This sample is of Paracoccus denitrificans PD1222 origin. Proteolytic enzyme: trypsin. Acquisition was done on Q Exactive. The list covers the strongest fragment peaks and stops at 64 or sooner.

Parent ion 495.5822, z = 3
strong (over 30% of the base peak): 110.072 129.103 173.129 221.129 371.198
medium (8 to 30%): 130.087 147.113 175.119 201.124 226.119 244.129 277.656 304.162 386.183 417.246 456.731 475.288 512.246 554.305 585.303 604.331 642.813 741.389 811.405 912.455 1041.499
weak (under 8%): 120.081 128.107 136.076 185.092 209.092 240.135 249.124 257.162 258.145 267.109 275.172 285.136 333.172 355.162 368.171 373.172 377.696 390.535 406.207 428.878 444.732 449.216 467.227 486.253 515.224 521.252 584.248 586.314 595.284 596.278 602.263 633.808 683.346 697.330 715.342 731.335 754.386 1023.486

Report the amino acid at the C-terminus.
Arginine [R].

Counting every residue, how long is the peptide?
13 residues.

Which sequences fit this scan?
SIDKETGAEHLER [99%]

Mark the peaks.
y1 +R: 175.12
y2 +E: 304.16
y3 +L: 417.25
y4 +H: 554.31
y4^2: 277.66
y5 +E: 683.35
y6 +A: 754.39
y6^2: 377.70
y7 +G: 811.41
y7^2: 406.21
y8 +T: 912.46
y8^2: 456.73
y9 +E: 1041.50
y9^2: 521.25
y10^2 +K: 585.30
y10^3: 390.54
y11^2 +D: 642.81
y11^3: 428.88
b2 +SI: 201.12
y5-18^2: 333.17
y9-18: 1023.49
y9-18^2: 512.25
y11-18^2: 633.81
a2: 173.13
int KE-18: 240.14
int DK: 244.13
int KE: 258.15
int EH: 267.11
int DKE-18: 355.16
int DKE: 373.17
int IDKE: 486.25
imm. H: 110.07